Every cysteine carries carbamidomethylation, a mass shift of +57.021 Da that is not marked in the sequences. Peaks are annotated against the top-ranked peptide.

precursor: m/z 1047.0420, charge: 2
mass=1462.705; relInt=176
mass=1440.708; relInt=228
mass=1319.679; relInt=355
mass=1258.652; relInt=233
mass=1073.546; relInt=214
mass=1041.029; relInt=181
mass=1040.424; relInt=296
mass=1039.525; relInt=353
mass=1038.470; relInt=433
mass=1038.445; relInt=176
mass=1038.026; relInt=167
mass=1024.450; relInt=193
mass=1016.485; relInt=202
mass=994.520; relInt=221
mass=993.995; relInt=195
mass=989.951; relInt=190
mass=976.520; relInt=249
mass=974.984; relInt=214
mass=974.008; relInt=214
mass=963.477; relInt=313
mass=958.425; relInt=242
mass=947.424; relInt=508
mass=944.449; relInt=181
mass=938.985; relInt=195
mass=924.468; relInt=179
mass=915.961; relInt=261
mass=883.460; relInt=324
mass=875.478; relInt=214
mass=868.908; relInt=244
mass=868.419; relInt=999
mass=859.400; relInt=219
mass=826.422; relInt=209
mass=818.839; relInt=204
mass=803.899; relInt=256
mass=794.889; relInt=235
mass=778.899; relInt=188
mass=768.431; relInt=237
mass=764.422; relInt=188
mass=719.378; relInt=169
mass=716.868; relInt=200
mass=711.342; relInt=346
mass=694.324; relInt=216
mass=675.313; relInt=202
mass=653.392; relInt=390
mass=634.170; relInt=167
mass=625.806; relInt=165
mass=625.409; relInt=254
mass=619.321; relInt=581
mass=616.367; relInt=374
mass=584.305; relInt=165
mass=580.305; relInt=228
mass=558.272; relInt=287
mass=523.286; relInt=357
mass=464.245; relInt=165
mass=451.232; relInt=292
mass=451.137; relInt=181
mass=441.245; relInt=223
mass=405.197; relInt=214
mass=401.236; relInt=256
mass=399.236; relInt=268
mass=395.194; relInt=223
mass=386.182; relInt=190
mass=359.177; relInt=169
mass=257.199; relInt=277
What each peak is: 616.367 (y5) | 1440.708 (y12) | 883.460 (y15^2 +VLL) | 653.392 (b6) | 768.431 (b7 +D) | 976.520 (b9 +HA) | 625.806 (b11^2 +NC) | 924.468 (b16^2) | 974.008 (b17^2 +V) | 938.985 (y16-NH3^2) | 523.286 (b5-NH3) | 1073.546 (b10-NH3) | 794.889 (b14-NH3^2) | 859.400 (b15-NH3^2) | 915.961 (b16-NH3^2) | 625.409 (a6) | 1038.026 (parent-H2O^2)
Suggested sequence: AQQVLLDHANCVQQEIVK
Match confidence: good
PTMs: only the fixed ones
Mass error: -1.9 ppm
Backbone bonds with an ion: 8 of 17
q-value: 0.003
Observed mass: 2092.069 Da
Stretches of unproven order: A1-Q3, V4-L6, H8-A9, N10-C11, V12-Q13, Q14-I16

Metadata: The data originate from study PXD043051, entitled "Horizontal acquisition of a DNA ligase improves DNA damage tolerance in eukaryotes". The biological source of the sample is Adineta vaga. Conditions of this sample: material: whole animal soluble protein extract. The peptides result from digestion with trypsin. Recorded on timsTOF Pro.